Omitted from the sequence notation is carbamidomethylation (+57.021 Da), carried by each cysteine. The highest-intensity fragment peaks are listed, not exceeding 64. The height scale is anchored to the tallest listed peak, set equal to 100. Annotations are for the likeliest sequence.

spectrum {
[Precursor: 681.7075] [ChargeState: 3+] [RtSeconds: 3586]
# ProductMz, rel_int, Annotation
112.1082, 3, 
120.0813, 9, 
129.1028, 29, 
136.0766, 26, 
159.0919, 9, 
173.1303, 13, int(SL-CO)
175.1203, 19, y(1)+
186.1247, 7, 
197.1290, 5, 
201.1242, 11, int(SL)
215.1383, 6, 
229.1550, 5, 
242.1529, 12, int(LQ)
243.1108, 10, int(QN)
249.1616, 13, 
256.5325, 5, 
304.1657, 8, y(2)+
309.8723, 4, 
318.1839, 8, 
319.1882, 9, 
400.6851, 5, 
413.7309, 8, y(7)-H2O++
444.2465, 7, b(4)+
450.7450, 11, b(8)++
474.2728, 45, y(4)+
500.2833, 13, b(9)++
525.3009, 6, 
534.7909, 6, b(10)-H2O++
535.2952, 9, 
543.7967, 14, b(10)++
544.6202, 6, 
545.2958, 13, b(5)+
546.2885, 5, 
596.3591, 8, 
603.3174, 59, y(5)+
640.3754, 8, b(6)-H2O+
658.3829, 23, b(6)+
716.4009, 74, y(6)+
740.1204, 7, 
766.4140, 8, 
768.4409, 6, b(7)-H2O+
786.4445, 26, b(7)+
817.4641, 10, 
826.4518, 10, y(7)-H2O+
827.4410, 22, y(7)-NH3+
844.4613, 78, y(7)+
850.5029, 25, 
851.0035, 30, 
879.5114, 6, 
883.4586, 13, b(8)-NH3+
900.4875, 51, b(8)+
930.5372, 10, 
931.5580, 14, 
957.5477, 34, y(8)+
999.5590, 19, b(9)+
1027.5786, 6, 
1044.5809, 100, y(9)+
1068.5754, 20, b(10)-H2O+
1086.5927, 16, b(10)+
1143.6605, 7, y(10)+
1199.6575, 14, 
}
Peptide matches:
  KSLDTLQNVSLQLEGLER, very strong
Monoisotopic mass: 2042.1008 Da | Mass error: -0.1 ppm | Share of listed intensity explained: 71% | Bond coverage: 13 of 17 | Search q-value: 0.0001 | From protein: Protein Daple (CCDC88C, Q9P219) | Organism: Homo sapiens | Order not fixed by the main ion series: K1-D4, G15-L16

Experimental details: The biological source of the sample is Homo sapiens. Conditions of this sample: strain: HAP1; material: cells; genotype: ADO knockout, transfected with JUNB-FLAG plasmid; health: chronic myelogenous leukemia derived cell line; treatment: non-targeting control siRNA; dose: 25 nM siRNA; medium: IMDM; extract: JUNB-FLAG immunoprecipitation (Flag-Trap), Arg-C digest. Note that the data were acquired on Orbitrap Eclipse with HCD fragmentation.